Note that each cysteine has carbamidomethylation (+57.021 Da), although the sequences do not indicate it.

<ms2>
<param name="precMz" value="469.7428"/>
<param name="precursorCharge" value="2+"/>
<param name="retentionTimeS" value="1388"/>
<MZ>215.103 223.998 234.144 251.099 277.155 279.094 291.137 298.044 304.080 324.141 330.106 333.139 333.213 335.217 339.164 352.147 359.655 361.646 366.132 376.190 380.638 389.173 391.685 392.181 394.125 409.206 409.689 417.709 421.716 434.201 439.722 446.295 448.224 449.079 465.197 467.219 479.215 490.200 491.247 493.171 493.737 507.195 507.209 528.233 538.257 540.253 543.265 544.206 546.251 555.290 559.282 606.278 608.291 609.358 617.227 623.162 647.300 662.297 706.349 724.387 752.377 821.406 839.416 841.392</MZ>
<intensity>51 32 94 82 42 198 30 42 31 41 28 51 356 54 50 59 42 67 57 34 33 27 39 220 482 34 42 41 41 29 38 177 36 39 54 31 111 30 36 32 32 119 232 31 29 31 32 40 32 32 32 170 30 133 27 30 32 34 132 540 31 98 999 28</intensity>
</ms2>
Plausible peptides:
1) VDDYIVSK (very strong, 99%)
Formula: C42H67N9O15 | Calculated mass: 937.4757 Da | Precursor error: -4.9 ppm | Matched intensity: 61% | Protein: Conserved hypothetical cytosolic protein (CCNA_01139, A0A0H3C6K4) | Residues: 596-603 | Species: Caulobacter vibrioides | Specificity: one end was not made by the enzyme
Peaks accounted for: {"234.144": "y(2)", "333.213": "y(3)", "446.295": "y(4)", "609.358": "y(5)", "724.387": "y(6)", "839.416": "y(7)", "215.103": "b(2)", "606.278": "b(5)", "821.406": "y(7)-H2O", "277.155": "internal-YI", "392.181": "internal-DYI", "394.125": "internal-DDY", "491.247": "internal-DYIV", "507.209": "internal-DDYI"}

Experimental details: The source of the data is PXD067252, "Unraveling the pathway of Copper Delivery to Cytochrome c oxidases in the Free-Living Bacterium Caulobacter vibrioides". In terms of species, the sample is from Caulobacter vibrioides NA1000. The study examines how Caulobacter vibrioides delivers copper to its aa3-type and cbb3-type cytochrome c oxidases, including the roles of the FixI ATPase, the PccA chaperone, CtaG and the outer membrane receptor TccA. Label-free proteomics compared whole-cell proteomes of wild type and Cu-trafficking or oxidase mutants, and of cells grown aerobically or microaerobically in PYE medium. Enzyme: trypsin. Analysis was carried out on timsTOF Pro.